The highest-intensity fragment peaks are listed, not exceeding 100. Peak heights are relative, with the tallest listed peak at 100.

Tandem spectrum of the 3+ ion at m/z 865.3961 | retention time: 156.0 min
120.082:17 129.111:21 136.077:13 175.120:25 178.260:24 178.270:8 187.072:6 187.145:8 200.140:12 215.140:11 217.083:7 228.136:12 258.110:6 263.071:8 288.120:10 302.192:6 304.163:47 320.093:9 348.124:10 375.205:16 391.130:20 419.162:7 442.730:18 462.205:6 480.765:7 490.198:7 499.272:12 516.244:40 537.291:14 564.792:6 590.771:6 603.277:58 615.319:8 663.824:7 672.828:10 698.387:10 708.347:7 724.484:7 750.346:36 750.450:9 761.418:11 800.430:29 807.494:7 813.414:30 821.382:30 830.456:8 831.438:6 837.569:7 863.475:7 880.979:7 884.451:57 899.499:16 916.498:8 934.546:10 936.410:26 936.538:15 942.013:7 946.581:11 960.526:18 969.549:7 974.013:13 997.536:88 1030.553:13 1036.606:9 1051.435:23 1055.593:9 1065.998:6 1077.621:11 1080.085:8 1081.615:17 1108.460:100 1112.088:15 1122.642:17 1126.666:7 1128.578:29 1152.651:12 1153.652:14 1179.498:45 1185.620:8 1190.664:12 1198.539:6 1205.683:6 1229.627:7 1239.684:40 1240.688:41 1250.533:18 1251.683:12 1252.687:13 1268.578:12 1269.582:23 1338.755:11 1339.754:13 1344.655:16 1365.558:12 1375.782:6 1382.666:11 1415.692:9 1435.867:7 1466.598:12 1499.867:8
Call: LREDLADALMTDAAGDDAFSPDER
Estimated confidence: 99%
Molecular formula: C107H168N30O43S | Calculated mass: 2593.1602 Da | Mass error: +2.4 ppm | Cleavages seen: 17 of 23 | Neutral mass: 2593.166 Da | Order taken from the database: L1-A6, P21-D22
Annotation: 175.120 y1 +R | 304.163 y2 +E | 516.244 y4 +PD | 603.277 y5 +S | 750.346 y6 +F | 821.382 y7 +A | 936.410 y8 +D | 1051.435 y9 +D | 1108.460 y10 +G | 1179.498 y11 +A | 1250.533 y12 +A | 1365.558 y13 +D | 1466.598 y14 +T | 698.387 b6 | 813.414 b7 +D | 884.451 b8 +A | 442.730 b8^2+ | 997.536 b9 +L | 499.272 b9^2+ | 1128.578 b10 +M | 564.792 b10^2+ | 1229.627 b11 +T | 615.319 b11^2+ | 1344.655 b12 +D | 672.828 b12^2+ | 1415.692 b13 +A | 708.347 b13^2+ | 663.824 b12-H2O^2+ | 187.072 int AD | 217.083 int TD | 258.110 int ADA | 288.120 int TDA | 348.124 int MTD | 419.162 int MTDA | 120.082 immonium F

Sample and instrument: Origin (species): Rhizobium etli CFN 42. Experimental condition: strain: CFN42; material: bacteroids from root nodules; setting: symbiosis with Phaseolus vulgaris; time: 18 days post-inoculation. For digestion, trypsin was used. Spectra were recorded on LTQ using HCD fragmentation.